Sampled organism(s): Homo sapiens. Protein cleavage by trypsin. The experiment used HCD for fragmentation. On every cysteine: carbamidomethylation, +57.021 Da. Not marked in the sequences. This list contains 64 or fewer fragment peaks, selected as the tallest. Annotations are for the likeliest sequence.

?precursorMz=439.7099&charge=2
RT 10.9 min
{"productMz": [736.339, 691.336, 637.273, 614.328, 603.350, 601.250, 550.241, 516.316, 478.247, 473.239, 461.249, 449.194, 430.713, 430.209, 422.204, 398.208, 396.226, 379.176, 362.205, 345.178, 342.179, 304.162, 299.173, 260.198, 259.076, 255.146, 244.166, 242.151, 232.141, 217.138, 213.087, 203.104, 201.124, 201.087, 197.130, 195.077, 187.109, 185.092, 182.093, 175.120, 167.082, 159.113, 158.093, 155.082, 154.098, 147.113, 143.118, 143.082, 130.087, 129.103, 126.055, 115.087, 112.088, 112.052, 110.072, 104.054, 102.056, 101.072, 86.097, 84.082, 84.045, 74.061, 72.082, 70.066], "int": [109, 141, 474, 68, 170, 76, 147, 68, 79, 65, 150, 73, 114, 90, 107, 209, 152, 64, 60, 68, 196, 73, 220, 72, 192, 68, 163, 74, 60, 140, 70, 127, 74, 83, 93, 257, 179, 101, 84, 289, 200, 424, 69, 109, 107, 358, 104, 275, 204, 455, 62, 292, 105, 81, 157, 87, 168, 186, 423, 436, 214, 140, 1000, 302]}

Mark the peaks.
175.120 y1 +R | 449.194 y3 +NC | 550.241 y4 +T | 637.273 y5 +S | 736.339 y6 +V | 143.082 b2 +AA | 242.151 b3 +V | 158.093 y1-NH3 | 115.087 a2 | 72.082 imm. V | 74.061 imm. T | 112.088 imm. R-NH3

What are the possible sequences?
AAVSTNCR
Certainty: high
Not ruled out: none in contention

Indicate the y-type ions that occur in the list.
y1, y3, y4, y5 and y6.

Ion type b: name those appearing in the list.
b2 and b3.